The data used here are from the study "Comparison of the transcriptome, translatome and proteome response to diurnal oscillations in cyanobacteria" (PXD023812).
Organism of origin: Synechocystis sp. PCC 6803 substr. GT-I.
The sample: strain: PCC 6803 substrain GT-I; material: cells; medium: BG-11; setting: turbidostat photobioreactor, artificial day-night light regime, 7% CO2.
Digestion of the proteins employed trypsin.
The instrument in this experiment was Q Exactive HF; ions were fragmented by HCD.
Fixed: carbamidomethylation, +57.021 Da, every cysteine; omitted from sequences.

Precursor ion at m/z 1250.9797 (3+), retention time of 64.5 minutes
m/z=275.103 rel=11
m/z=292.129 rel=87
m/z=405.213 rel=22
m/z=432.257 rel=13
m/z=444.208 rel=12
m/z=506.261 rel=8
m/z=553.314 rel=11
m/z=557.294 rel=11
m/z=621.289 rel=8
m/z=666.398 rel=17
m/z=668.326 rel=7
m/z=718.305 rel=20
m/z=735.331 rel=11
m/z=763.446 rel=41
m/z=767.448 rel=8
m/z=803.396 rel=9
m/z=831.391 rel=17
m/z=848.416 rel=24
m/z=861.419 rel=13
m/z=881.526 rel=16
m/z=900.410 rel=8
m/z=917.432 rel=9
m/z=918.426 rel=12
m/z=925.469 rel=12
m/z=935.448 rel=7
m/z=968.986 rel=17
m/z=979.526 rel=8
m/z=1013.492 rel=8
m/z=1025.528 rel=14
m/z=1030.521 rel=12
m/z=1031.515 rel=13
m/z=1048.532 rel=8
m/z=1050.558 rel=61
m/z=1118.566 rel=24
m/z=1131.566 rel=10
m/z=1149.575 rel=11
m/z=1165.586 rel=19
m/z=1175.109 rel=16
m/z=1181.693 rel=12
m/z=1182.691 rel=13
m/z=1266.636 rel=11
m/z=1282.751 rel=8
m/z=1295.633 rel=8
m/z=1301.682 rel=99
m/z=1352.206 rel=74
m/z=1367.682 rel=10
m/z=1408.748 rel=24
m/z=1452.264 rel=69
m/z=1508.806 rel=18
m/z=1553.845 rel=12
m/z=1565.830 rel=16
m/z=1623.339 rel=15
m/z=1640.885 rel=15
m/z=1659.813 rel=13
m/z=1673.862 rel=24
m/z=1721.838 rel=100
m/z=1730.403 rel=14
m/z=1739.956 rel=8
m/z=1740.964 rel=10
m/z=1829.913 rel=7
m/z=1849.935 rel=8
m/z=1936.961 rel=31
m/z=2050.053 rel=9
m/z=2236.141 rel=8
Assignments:
| m/z | ion |
|---|---|
| 1721.838 | y16 |
| 1301.682 | y24++ |
| 292.129 | b2 |
| 1352.206 | y25++ |
| 1452.264 | y27++ |
| 1050.558 | y10 |
| 763.446 | y7 |
| 1936.961 | y18 |
| 1118.566 | y20++ |
| 1408.748 | y26++ |
| 848.416 | b7 |
| 1673.862 | y31++ |
| 405.213 | b3 |
| 718.305 | b6-NH3 |
| 1165.586 | y11 |
| 1508.806 | y28++ |
| 831.391 | b7-NH3 |
| 968.986 | y18++ |
| 666.398 | internal-PGVIWI |
| 1175.109 | y21++ |
| 1565.830 | y29++ |
| 1623.339 | y30++ |
| 1730.403 | y32++ |
| 1025.528 | y19++ |
| 861.419 | y16++ |
| 432.257 | y4 |
| 1031.515 | b9-NH3 |
| 925.469 | y17++ |
| 444.208 | internal-LTDN |
| 918.426 | b8-NH3 |
| 1030.521 | b9-H2O |
| 275.103 | b2-NH3 |
| 1149.575 | b10 |
| 1266.636 | y12 |
| 553.314 | internal-PGVIW |
| 735.331 | b6 |
| 1367.682 | y13 |
| 1131.566 | b10-H2O |
| 917.432 | b8-H2O |
| 2050.053 | y19 |
| 621.289 | b5 |
| 1849.935 | y17 |
| 1048.532 | b9 |
| 979.526 | y9 |
| 506.261 | b4 |
| 2236.141 | y20 |
| 935.448 | b8 |
Best hit: YQLTDNLSITPGVIWISKPEQTTN(+0.98)ATDAFIGTVR
ID confidence: firm, 99%
Mods: deamidation on N24
Theoretical neutral mass: 3749.9152 Da
Precursor mass error: +0.5 ppm
Explained intensity: 86%
Bond coverage: 22 of 33
Species: Synechocystis sp.
Precursor neutral mass: 3749.917 Da
Order taken from the database: Y1-Q2, P11-V13, P19-Q21, T26-D27, A28-I30, G31-R34